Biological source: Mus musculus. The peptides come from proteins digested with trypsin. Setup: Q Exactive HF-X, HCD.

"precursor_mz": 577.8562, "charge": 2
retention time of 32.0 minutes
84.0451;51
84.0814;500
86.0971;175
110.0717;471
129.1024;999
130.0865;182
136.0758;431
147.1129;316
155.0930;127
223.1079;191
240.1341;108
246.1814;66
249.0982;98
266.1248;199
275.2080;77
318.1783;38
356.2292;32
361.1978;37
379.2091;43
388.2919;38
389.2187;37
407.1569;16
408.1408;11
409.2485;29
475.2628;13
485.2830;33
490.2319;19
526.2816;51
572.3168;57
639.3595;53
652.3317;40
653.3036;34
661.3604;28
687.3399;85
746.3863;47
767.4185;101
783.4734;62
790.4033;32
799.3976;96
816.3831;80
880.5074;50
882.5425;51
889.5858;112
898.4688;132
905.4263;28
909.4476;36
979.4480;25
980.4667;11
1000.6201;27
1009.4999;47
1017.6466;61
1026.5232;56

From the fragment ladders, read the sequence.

The uncharged mass of the precursor at m/z 577.8562 (2+) is 1153.698 Da.

y series read C-terminus first; origin at water plus a proton (19.018):
y1 147.1129: +128.0951 = K
y2 275.2080: +128.0951 = K
y3 388.2919: +113.0839 = L/I
y 889.5858: +501.2939 = an unread stretch
y 1017.6466: +128.0608 = Q
Delta (MH+ - last y): 137.06 = H

b ions in order from the N-terminus, measured from a proton (1.007):
b2 266.1248: +265.1175 = a gap that could be H + Q
b3 379.2091: +113.0843 = L/I
b4 526.2816: +147.0725 = F
b5 639.3595: +113.0779 = L/I
b6 767.4185: +128.0590 = Q
b7 880.5074: +113.0889 = L/I
Subtracting water and the last b ion from MH+: 256.19 = a gap consistent with K + K

It matches HQLFLQLKK, which is 1153.697 Da by calculation. The steps do not tell L from I, so the letters chosen there are not shown by the ladders.

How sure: 0.99
Assigned peaks: y(1)-H2O+ (129.10), immonium K-NH3 (84.08), immonium H (110.07), y(1)+ (147.11), b(2)+ (266.12), y(1)-NH3+ (130.09), immonium L/I (86.10), y(7)+ (889.59), b(6)+ (767.42), b(2)-NH3+ (249.10), y(2)+ (275.21), y(8)+ (1017.65), b(5)+ (639.36), immonium Q-NH3 (84.05), b(4)+ (526.28), b(7)+ (880.51), b(3)+ (379.21), y(3)+ (388.29), b(3)-H2O+ (361.20), int(QLF) (389.22), y(8)-NH3+ (1000.62)
Probably mixed in: KQVFDQYVK (2+), giving y(2)+ (246.18), b(3)+ (356.23), y(5)+ (652.33), b(6)+ (746.39), y(6)+ (799.40), y(7)+ (898.47), b(7)+ (909.45), y(8)+ (1026.52)